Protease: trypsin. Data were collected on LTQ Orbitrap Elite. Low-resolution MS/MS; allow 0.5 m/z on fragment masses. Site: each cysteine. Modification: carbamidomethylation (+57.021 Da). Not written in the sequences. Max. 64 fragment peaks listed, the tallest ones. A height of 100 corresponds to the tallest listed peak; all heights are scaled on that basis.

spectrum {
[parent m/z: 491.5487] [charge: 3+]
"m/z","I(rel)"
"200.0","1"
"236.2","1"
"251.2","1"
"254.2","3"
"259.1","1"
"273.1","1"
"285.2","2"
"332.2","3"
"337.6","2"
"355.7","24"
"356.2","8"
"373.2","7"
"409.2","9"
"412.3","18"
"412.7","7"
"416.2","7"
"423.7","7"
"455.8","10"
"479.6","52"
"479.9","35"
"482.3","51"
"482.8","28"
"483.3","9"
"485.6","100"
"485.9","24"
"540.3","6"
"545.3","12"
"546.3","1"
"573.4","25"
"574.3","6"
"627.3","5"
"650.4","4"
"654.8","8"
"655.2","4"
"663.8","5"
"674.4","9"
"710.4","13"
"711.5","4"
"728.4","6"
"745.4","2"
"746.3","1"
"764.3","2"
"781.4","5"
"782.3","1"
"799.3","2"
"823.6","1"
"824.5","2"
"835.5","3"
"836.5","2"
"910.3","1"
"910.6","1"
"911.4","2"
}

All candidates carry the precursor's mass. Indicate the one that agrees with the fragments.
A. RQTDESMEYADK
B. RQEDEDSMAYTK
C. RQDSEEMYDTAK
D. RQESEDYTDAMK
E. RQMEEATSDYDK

E - RQMEEATSDYDK.

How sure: almost certain
Ion assignments:
- 540.3: y4
- 627.3: y5
- 728.4: y6
- 416.2: b3
- 545.3: b4
- 674.4: b5
- 745.4: b6
- 373.2: b6++
- 423.7: b7++
- 663.8: b11++
- 355.7: y6-H2O++
- 781.4: y7-H2O
- 911.4: y8-NH3
- 455.8: y8-H2O++
- 654.8: b11-H2O++
- 485.6: prec-H2O+++
- 546.3: b4 13C
- 746.3: b6 13C
- 782.3: y7-H2O 13C